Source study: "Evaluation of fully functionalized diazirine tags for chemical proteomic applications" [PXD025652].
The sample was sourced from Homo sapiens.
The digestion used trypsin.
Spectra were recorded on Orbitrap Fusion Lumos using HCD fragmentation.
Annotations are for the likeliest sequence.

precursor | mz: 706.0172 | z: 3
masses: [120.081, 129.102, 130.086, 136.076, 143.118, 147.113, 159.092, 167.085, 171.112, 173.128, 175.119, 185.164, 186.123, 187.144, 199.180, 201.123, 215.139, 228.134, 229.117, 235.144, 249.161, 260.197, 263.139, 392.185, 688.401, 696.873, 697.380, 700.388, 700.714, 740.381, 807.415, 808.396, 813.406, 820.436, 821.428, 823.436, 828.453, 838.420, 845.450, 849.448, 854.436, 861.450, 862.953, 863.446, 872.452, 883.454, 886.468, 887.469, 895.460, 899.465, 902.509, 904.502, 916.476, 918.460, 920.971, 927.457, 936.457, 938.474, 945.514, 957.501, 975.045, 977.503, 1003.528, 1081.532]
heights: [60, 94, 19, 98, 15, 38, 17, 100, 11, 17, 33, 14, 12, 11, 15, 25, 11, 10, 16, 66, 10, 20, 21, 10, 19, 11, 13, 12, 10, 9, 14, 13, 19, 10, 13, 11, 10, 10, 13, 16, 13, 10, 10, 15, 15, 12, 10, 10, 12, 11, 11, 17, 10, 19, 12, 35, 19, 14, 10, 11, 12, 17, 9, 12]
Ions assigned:
| m/z | ion |
|---|---|
| 147.113 | y1 |
| 260.197 | y2 |
| 807.415 | y6 |
| 936.457 | y7 |
| 813.406 | y13++ |
| 862.953 | y14++ |
| 927.457 | y15++ |
| 263.139 | b2 |
| 392.185 | b3 |
| 1081.532 | b9 |
| 129.102 | y1-H2O |
| 130.086 | y1-NH3 |
| 872.452 | y7-CH4SO |
| 854.436 | y14-NH3++ |
| 895.460 | y15-CH4SO++ |
| 918.460 | y15-H2O++ |
| 235.144 | a2 |
| 120.081 | Imm-F |
| 136.076 | Imm-Y |
| 159.092 | Imm-W |
Possible peptides:
- YVEVFKSNNVEM[Oxidation]DWVLK 98%
PTMs: oxidation on M12 | Error: -2.3 ppm | Matched intensity: 48% | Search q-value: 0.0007 | Protein match: Heterogeneous nuclear ribonucleoprotein H (HNRNPH1, P31943) | Organism: Homo sapiens | Neutral mass: 2115.030 Da